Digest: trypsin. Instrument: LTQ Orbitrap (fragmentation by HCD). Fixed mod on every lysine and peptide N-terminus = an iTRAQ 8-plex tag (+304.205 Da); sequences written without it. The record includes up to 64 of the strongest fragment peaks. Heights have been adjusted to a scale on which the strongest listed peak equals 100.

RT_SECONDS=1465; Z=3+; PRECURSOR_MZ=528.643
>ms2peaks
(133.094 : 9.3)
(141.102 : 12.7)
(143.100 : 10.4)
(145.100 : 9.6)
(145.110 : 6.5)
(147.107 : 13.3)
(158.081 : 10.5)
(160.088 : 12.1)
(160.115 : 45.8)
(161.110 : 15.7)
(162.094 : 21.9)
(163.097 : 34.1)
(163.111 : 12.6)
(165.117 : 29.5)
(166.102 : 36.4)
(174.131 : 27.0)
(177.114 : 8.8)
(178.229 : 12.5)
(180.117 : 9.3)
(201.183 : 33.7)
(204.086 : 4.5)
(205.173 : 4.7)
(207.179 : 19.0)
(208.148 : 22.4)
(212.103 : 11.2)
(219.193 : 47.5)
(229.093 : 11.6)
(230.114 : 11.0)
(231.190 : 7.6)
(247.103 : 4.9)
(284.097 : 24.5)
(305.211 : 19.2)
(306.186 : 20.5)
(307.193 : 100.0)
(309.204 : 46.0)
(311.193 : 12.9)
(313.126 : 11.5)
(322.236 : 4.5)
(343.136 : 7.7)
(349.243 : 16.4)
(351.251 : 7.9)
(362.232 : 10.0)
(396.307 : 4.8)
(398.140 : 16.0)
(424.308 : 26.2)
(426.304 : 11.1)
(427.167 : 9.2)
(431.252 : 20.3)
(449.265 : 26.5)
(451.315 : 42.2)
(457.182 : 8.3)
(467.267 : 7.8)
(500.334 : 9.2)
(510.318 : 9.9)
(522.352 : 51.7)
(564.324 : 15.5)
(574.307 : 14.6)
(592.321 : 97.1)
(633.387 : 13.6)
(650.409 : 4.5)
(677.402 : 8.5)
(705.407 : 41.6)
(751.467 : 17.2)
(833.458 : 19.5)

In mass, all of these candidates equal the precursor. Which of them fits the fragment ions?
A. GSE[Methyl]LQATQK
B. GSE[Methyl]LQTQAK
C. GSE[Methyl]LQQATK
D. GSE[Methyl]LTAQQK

Answer: B

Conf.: probable, 90%
Assignments: {"tag ion": 305.211, "b1": 362.232, "b2-18": 431.252, "b2": 449.265, "y1": 451.315, "y2": 522.352, "a3": 564.324, "b3-18": 574.307, "b3": 592.321, "y3-17": 633.387, "y3": 650.409, "b4": 705.407, "y4": 751.467, "b5": 833.458}